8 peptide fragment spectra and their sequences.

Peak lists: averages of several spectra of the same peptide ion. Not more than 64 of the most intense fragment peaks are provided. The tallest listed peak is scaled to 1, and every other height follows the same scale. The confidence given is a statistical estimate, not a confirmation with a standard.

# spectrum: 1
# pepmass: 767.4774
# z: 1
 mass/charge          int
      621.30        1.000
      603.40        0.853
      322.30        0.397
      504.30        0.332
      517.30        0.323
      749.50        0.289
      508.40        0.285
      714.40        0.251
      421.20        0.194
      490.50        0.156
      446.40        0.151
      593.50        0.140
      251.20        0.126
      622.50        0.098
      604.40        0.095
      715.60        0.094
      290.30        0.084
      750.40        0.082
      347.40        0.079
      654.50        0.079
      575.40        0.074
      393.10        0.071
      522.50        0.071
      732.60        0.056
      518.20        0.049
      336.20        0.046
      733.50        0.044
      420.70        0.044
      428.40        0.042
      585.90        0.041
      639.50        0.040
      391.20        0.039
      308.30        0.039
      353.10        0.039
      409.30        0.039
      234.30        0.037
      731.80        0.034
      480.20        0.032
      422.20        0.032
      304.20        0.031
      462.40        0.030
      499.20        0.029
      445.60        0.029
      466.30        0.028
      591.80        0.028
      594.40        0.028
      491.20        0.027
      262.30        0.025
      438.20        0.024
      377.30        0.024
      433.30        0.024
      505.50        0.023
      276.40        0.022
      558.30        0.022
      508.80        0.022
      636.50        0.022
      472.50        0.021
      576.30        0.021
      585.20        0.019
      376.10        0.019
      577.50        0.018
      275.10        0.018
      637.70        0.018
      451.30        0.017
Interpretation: IHAVSIK (confidence 0.99)
Peak annotations: 446.40 y4+, 517.30 y5+, 251.20 b2+, 322.30 b3+, 421.20 b4+, 508.40 b5+, 490.50 b5-H2O+, 603.40 b6-H2O+, 593.50 a6+, 749.50 parent-H2O+, 422.20 b4+ 13C, 518.20 y5+ 13C, 604.40 b6-H2O+ 13C

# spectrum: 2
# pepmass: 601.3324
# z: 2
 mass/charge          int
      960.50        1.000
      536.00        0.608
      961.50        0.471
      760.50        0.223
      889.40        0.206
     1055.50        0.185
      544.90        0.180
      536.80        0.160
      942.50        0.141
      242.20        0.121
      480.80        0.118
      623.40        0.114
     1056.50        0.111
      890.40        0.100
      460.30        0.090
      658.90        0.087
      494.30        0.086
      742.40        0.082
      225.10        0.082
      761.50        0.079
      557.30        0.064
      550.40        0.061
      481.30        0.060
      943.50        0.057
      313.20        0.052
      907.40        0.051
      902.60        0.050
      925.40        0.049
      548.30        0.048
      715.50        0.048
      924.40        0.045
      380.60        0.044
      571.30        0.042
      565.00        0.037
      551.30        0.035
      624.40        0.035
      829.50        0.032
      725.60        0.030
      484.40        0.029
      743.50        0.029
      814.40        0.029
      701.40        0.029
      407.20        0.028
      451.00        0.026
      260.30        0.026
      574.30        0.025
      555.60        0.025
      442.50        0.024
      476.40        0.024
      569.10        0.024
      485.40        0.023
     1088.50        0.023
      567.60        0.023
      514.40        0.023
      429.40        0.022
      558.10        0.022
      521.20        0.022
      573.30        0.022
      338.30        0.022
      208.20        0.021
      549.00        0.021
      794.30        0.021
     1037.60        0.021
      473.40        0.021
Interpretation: IQAEHYSLLK (confidence 0.99)
Peak annotations: 260.30 y2+, 460.30 y4+, 623.40 y5+, 760.50 y6+, 889.40 y7+, 960.50 y8+, 480.80 y8++, 1088.50 y9+, 544.90 y9++, 242.20 b2+, 313.20 b3+, 742.40 b6+, 829.50 b7+, 942.50 b8+, 1055.50 b9+, 536.00 y9-H2O++, 225.10 b2-NH3+, 924.40 b8-H2O+, 925.40 b8-NH3+, 1037.60 b9-H2O+, 624.40 y5+ 13C, 761.50 y6+ 13C, 890.40 y7+ 13C, 961.50 y8+ 13C, 1056.50 b9+ 13C

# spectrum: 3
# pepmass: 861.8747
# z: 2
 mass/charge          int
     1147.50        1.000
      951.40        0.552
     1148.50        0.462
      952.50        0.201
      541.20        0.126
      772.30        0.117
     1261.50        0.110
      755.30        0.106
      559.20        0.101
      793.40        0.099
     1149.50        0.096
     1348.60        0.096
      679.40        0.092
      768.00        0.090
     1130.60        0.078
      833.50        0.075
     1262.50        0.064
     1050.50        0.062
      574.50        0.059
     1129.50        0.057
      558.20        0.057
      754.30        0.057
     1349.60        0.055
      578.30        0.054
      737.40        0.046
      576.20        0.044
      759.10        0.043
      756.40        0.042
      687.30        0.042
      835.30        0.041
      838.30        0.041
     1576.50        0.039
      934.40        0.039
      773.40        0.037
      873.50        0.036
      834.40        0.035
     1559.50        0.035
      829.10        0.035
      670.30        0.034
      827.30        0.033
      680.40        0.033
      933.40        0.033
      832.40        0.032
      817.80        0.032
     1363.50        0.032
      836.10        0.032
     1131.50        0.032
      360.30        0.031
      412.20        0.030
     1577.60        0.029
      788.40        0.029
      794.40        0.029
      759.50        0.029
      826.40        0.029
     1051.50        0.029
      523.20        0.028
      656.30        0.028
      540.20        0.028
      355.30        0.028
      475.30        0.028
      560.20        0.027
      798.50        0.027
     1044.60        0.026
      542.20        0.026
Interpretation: GMGESNPVTGNTCDNVK (confidence 0.99)
Peak annotations: 360.30 y3+, 475.30 y4+, 578.30 y5+, 679.40 y6+, 793.40 y7+, 951.40 y9+, 1050.50 y10+, 1147.50 y11+, 1261.50 y12+, 1348.60 y13+, 768.00 y15++, 576.20 b6+, 772.30 b8+, 873.50 b9+, 1363.50 b14+, 1576.50 b16+, 832.40 y8-H2O+, 933.40 y9-H2O+, 934.40 y9-NH3+, 1129.50 y11-H2O+, 1130.60 y11-NH3+, 558.20 b6-H2O+, 559.20 b6-NH3+, 656.30 b7-NH3+, 754.30 b8-H2O+, 755.30 b8-NH3+, 1559.50 b16-NH3+, 680.40 y6+ 13C, 756.40 b8-NH3+ 13C, 773.40 b8+ 13C, 794.40 y7+ 13C, 952.50 y9+ 13C, 1051.50 y10+ 13C, 1131.50 y11-NH3+ 13C, 1148.50 y11+ 13C, 1262.50 y12+ 13C, 1349.60 y13+ 13C, 1577.60 b16+ 13C

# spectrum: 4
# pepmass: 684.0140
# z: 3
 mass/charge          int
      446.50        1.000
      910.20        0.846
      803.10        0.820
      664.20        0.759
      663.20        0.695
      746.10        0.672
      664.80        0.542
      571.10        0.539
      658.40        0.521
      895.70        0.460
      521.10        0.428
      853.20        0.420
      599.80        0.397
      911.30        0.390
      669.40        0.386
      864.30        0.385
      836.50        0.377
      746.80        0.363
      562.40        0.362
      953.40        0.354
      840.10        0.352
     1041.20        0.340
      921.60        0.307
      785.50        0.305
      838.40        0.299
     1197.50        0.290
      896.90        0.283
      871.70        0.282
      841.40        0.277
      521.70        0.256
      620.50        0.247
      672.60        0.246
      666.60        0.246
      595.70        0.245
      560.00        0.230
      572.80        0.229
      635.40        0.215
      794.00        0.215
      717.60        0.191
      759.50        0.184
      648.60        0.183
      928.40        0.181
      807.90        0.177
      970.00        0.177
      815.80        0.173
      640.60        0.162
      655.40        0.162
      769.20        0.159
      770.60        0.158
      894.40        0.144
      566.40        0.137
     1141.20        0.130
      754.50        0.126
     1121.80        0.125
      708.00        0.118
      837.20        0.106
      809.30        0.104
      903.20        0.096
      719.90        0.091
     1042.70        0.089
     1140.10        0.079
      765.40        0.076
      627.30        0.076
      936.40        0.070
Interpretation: IPVDSNSSGALVGYMLNANK (confidence 0.90)
Peak annotations: 853.20 y7+, 910.20 y8+, 669.40 y13++, 928.40 b10+, 1041.20 b11+, 521.10 b11++, 571.10 b12++, 1197.50 b13+, 599.80 b13++, 746.10 b15++, 803.10 b16++, 895.70 b18++, 911.30 y8+ 13C

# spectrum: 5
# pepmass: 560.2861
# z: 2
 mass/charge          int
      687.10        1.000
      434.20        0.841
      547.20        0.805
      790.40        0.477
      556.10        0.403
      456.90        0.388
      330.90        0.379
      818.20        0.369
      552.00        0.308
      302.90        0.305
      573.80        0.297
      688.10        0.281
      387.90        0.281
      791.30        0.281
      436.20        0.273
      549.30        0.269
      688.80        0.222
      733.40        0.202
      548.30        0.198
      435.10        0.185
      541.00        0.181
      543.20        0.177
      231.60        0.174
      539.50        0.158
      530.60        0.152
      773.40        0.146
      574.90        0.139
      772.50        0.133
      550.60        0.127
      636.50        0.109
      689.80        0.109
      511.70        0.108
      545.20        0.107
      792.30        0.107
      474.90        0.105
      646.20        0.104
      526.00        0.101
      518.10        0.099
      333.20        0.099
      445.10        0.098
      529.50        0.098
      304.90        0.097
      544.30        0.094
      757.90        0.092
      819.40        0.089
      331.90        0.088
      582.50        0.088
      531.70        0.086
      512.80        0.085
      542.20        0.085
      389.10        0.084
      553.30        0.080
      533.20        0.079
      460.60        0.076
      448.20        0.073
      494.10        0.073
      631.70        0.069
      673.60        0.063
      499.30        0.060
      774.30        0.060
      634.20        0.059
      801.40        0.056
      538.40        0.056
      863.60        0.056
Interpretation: [Acetyl]-GMVGSVLMQR (confidence 0.99)
Peak annotations: 434.20 y3+, 547.20 y4+, 733.40 y6+, 790.40 y7+, 773.40 y7-NH3+, 435.10 y3+ 13C, 548.30 y4+ 13C, 774.30 y7-NH3+ 13C, 791.30 y7+ 13C

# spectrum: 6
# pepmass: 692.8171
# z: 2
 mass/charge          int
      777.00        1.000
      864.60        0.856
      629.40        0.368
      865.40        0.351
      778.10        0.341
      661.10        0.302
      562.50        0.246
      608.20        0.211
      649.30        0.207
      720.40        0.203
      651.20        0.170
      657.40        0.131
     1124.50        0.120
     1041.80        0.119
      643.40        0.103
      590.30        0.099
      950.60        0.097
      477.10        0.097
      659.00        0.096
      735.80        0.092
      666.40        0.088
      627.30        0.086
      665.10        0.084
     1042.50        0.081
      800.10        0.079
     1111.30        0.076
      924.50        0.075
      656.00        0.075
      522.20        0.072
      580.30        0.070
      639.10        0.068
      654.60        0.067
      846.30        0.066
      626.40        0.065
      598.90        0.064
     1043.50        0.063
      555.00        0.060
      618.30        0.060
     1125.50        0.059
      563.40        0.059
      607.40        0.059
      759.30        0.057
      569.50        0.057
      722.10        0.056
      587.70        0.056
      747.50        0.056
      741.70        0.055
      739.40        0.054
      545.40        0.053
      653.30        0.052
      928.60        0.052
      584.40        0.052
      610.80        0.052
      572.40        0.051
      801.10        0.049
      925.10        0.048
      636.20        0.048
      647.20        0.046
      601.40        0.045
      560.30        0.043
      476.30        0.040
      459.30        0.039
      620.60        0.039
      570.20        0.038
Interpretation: MEM[Oxidation]LSGAEM[Oxidation]VVR (confidence 0.95)
Peak annotations: 649.30 y5+, 720.40 y6+, 777.00 y7+, 864.60 y8+, 1124.50 y10+, 627.30 y11++, 608.20 b5+, 665.10 b6+, 1111.30 b10+, 759.30 y7-H2O+, 846.30 y8-H2O+, 590.30 b5-H2O+, 647.20 b6-H2O+, 580.30 a5+, 778.10 y7+ 13C, 1125.50 y10+ 13C

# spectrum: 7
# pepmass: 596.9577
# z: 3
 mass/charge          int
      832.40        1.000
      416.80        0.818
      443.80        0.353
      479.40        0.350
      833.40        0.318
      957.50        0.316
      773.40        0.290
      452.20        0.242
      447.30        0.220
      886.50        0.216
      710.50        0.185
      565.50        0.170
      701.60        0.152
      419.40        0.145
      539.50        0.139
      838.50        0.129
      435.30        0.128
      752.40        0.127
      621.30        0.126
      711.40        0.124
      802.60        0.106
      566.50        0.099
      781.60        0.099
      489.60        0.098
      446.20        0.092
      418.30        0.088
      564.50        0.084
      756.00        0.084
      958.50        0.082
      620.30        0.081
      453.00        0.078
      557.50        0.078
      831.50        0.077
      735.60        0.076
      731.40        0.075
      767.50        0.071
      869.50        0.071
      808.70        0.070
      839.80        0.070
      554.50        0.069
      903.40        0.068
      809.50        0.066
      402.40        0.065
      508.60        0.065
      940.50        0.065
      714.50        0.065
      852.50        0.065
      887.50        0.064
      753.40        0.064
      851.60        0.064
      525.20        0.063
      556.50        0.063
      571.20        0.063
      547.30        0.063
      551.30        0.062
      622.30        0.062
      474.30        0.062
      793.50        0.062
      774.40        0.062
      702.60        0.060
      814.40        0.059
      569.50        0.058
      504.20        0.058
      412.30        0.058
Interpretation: M[Oxidation]LNETPALAPDGQPYR (confidence 0.99)
Peak annotations: 435.30 y3+, 620.30 y5+, 832.40 y7+, 416.80 y7++, 903.40 y8+, 452.20 y8++, 504.20 b4+, 773.40 b7+, 886.50 b8+, 443.80 b8++, 957.50 b9+, 479.40 b9++, 418.30 y3-NH3+, 814.40 y7-H2O+, 756.00 y14-H2O++, 774.40 b7+ 13C, 833.40 y7+ 13C, 887.50 b8+ 13C, 958.50 b9+ 13C

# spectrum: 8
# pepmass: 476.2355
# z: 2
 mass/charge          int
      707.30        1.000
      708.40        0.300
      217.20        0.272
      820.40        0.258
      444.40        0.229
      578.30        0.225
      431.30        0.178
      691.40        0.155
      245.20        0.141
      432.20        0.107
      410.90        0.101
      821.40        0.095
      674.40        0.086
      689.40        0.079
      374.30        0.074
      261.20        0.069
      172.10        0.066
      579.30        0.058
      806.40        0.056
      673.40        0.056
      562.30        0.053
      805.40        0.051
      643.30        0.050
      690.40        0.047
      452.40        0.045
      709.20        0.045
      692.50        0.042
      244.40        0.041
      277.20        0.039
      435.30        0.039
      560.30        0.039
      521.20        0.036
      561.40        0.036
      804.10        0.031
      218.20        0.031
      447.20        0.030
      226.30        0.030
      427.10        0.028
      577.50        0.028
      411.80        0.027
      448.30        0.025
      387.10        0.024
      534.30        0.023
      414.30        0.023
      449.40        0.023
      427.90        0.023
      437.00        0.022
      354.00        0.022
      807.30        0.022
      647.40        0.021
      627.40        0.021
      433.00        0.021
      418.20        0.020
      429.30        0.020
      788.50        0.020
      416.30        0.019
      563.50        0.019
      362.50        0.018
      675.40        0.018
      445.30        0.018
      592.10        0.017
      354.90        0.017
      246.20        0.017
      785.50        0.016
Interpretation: MLEM[Oxidation]GLNK (confidence 0.99)
Peak annotations: 261.20 y2+, 431.30 y4+, 707.30 y6+, 820.40 y7+, 410.90 y7++, 245.20 b2+, 521.20 b4+, 691.40 b6+, 805.40 b7+, 414.30 y4-NH3+, 689.40 y6-H2O+, 673.40 b6-H2O+, 217.20 a2+, 578.30 y5+ or b5+, 692.50 b6+ 13C, 708.40 y6+ 13C, 821.40 y7+ 13C

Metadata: Sample organism: Escherichia coli. Acquired with CID fragmentation. Expect fragment mass errors of up to 0.5 m/z.